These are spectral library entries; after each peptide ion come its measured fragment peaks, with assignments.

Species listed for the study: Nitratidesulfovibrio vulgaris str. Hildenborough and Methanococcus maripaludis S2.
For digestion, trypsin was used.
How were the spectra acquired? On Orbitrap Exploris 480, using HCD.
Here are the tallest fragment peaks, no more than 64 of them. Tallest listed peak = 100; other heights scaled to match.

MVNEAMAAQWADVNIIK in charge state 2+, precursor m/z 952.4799
104.053: 18.6 "imm M"
110.072: 12.5
120.081: 17.5
129.103: 38.5 "y1-H2O"
130.086: 10.2 "y1-NH3"
136.076: 18.2
147.113: 21.5 "y1"
175.120: 13.2
203.122: 39.6 "a2"
214.119: 10.5 "internal VN"
216.099: 8.2 "internal NE-CO"
226.082: 9.8 "internal NE-H2O"
231.118: 19.4 "b2"
244.094: 45.5 "internal NE"
260.198: 20.4 "y2"
297.120: 14.8 "internal NEA-H2O"
315.131: 74.3 "internal NEA"
343.162: 9.4 "internal VNE"
345.160: 35.5 "b3"
373.281: 8.5 "y3"
392.165: 10.2
397.175: 11.6
414.200: 14.7 "internal VNEA"
429.143: 8.7
446.164: 25.9
474.205: 31.1 "b4"
487.327: 40.9 "y4"
500.223: 11.3
513.267: 8.3
517.218: 14.8
528.211: 12.7 "b5-NH3"
545.241: 43.1 "b5"
571.240: 10.7
583.256: 17.3
586.392: 32.5 "y5"
588.246: 10.9
599.245: 8.8
600.280: 10.2
616.277: 15.5
659.260: 8.6 "b6-NH3"
671.317: 9.2
676.283: 17.8 "b6"
701.423: 31.3 "y6"
730.297: 9.8 "b7-NH3"
747.315: 19.7 "b7"
772.462: 48.0 "y7"
785.355: 11.2
801.335: 8.4 "b8-NH3"
818.348: 16.3
898.443: 10.7
943.473: 13.1 "parent-H2O²⁺"
958.539: 77.9 "y8"
969.490: 10.8
1069.568: 28.6 "y9-NH3"
1086.602: 52.5 "y9"
1100.518: 8.9
1157.637: 99.9 "y10"
1211.629: 8.4
1228.675: 100.0 "y11"
1296.552: 7.9
1359.715: 71.6 "y12"
1430.757: 34.7 "y13"
1559.786: 9.5 "y14"
1673.829: 8.0 "y15"
Posterior probability: 0.99